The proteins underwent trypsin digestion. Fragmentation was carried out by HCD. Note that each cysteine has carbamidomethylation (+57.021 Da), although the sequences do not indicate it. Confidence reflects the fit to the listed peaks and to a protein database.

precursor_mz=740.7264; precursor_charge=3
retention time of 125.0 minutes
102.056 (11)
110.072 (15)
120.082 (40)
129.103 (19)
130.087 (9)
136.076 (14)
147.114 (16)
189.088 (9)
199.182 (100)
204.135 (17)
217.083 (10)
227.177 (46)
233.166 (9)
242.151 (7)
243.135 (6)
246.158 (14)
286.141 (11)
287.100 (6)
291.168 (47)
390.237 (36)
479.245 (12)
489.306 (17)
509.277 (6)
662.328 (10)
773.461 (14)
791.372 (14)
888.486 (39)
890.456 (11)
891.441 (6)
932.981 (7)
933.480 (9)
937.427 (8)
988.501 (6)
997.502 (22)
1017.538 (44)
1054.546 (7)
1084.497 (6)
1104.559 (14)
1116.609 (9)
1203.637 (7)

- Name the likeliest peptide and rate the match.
  LLEASRAFEVSEN(deam)GNLVVSGK
Chance of being right: 98%

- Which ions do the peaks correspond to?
  199.182 a2 | 291.168 y3 | 227.177 b2 | 1017.538 b9 | 120.082 immonium F | 390.237 y4 | 997.502 y19++ | 129.103 y1-H2O | 204.135 y2 | 489.306 y5 | 147.114 y1 | 1104.559 y11 | 773.461 y8 | 102.056 immonium E | 217.083 int SE | 933.480 y18++ isotope | 1116.609 b10 | 130.087 y1-NH3 | 189.088 int SE-CO | 932.981 y18++ | 1203.637 b11 | 988.501 y19-H2O++ | 509.277 b9++ | 287.100 int N(deam)GN | 243.135 int LE

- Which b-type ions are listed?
  b2, b9, b10 and b11.

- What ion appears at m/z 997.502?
  The peak at m/z 997.502 belongs to y19++, i.e. the last 19 residues (EASRAFEVSENGNLVVSGK), charge 2+.